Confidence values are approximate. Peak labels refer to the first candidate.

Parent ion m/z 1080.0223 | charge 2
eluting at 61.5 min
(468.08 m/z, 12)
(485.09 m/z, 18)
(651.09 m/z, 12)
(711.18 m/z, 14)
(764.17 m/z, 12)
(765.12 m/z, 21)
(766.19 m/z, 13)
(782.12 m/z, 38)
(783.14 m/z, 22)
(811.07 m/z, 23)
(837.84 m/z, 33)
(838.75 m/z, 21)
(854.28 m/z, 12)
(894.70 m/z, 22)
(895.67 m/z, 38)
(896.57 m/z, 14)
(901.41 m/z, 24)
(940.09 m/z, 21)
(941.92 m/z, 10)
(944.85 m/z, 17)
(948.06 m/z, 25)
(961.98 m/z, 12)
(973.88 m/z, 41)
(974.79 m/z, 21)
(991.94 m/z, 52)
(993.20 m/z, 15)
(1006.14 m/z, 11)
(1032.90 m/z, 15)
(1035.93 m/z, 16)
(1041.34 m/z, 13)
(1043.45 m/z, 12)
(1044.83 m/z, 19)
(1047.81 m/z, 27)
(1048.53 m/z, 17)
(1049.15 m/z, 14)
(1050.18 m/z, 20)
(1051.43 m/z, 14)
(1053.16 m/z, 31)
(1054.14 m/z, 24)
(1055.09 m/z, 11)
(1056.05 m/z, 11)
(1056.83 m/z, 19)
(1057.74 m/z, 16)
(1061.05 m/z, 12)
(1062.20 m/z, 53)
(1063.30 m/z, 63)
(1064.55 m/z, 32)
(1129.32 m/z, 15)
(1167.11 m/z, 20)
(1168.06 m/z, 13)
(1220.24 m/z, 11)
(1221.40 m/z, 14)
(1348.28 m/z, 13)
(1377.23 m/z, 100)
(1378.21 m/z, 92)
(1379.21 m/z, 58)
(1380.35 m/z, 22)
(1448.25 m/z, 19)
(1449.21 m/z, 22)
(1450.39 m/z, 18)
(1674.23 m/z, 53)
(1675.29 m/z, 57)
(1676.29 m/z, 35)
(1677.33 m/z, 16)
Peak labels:
y5 651.09
y6 +C(+57.02) 811.07
y7 +E 940.09
y8 +I 1053.16
y9 +N 1167.11
y11 +PL 1377.23
y12 +A 1448.25
y14++ +PE 837.84
y15++ +N 894.70
y17++ +SA 973.88
b5 485.09
b7 +PE 711.18
b8 +A 782.12
b13 1348.28
b5-NH3 468.08
b8-H2O 764.17
b8-NH3 765.12
b8-NH3 iso1 766.19
b8 iso1 783.14
y8 iso1 1054.14
y9 iso1 1168.06
y11 iso1 1378.21
Potential peptides:
- VLSANPEAPLNIEC(+57.02)LM(+15.99)DEK	firm
Formula: C91H151N23O33S2; Monoisotopic mass: 2158.0286 Da; Mass error: +0.7 ppm; Share of listed intensity explained: 39%; Bond coverage: 10 of 18; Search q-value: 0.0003; Neutral mass: 2158.030 Da; Stretches of unproven order: V1-L2, S3-A4, P6-E7, P9-L10, L15-K19

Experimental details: Digestion was done with trypsin. Fragmentation method: CID. Low-resolution MS/MS; allow 0.5 m/z on fragment masses.